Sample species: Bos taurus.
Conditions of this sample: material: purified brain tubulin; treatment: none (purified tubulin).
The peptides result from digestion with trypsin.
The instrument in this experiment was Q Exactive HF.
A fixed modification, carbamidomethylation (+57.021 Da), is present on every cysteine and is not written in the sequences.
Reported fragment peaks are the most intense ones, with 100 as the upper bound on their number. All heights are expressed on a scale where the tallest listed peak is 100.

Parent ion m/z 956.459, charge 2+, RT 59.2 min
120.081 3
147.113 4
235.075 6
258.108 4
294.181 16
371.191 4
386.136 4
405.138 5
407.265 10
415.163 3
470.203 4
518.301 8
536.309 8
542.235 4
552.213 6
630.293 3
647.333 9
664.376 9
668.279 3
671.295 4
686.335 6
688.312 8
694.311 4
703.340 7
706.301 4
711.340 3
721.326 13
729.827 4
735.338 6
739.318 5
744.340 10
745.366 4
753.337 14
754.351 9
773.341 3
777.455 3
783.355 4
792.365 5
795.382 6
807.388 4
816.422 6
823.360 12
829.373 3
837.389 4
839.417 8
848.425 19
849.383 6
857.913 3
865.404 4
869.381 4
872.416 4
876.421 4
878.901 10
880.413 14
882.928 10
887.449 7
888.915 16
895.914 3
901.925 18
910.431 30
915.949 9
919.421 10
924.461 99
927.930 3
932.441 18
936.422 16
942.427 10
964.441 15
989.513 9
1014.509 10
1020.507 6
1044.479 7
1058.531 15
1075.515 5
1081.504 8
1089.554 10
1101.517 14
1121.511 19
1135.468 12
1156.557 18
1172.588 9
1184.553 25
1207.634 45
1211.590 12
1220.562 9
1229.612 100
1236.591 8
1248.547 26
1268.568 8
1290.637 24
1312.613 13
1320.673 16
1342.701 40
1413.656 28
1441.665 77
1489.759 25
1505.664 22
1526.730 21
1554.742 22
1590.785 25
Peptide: no reliable match
Precursor neutral mass: 1910.903 Da